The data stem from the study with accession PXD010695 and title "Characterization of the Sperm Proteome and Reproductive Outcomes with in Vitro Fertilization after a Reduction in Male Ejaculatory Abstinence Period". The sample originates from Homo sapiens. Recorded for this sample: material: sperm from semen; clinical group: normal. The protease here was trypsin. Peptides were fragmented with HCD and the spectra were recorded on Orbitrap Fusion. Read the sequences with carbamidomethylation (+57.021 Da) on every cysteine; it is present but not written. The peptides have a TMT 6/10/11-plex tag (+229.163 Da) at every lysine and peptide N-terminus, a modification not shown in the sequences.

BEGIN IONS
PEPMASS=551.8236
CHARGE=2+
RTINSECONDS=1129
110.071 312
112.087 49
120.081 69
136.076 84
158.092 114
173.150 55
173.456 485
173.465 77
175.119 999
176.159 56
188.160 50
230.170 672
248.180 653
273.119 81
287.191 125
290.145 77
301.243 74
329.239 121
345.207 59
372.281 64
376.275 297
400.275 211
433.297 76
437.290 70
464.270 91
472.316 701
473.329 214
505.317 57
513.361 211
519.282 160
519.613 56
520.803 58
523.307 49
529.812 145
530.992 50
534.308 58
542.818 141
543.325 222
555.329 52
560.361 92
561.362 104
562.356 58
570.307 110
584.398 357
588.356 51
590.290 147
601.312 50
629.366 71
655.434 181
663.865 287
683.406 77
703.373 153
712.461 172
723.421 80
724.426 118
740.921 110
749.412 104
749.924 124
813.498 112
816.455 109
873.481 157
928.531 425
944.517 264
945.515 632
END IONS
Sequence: GLLAAGTDR, high
Bonds covered: 8 of 8
Ion assignments: imm(R-NH3) = 112.087; y1-NH3 = 158.092; y1 = 175.119; whole tag = 230.170; y2-NH3 = 273.119; b1 = 287.191; y2 = 290.145; a2 = 372.281; b2 = 400.275; b3 = 513.361; prec-H2O++ = 542.818; b4 = 584.398; y6 = 590.290; b5 = 655.434; y7 = 703.373; b6 = 712.461; b7 = 813.498; y8 = 816.455; b8 = 928.531